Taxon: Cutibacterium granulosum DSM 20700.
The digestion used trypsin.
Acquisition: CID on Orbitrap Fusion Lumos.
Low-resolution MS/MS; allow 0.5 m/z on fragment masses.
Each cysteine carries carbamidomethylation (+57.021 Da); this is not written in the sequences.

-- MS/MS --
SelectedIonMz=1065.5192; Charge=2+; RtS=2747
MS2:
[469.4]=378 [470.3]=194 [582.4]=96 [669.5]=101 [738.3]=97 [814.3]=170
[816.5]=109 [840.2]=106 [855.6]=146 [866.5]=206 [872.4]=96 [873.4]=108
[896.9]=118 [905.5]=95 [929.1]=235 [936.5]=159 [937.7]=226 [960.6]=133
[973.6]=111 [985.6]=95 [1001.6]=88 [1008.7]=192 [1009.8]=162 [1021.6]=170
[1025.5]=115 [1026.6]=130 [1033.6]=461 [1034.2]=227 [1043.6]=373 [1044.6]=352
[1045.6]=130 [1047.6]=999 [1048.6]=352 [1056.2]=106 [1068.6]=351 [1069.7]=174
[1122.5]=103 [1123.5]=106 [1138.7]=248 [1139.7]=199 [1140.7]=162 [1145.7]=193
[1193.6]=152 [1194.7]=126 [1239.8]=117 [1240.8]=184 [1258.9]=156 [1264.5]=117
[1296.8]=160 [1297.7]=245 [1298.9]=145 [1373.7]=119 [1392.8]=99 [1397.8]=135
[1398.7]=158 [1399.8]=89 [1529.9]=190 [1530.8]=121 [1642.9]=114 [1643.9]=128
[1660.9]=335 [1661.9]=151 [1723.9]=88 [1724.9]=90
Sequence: SGEPVSAEDLHAAGAMTVIM[Oxidation]K [likely, 70%] / SGEPVSAEDLHAAGAM[Oxidation]TVIMK [long shot, 30%]
These differ only in where the modification sits.
Protein match: Formate--tetrahydrofolate ligase (fhs, A0A9X5LTF9) | Measured neutral mass: 2129.024 Da
Ion assignments, assuming the first: 738.3 y6, 866.5 y8 +GA, 937.7 y9 +A, 1008.7 y10 +A, 1145.7 y11 +H, 1258.9 y12 +L, 1373.7 y13 +D, 1660.9 y16 +SAE, 929.1 y18^2 +PV, 872.4 b9, 985.6 b10 +L, 1122.5 b11 +H, 1193.6 b12 +A, 1264.5 b13 +A, 1392.8 b15 +GA, 1723.9 b18 +MTV, 1240.8 y12-H2O, 1642.9 y16-H2O, 1643.9 y16-NH3, 1194.7 b12 iso1, 1661.9 y16 iso1, 1724.9 b18 iso1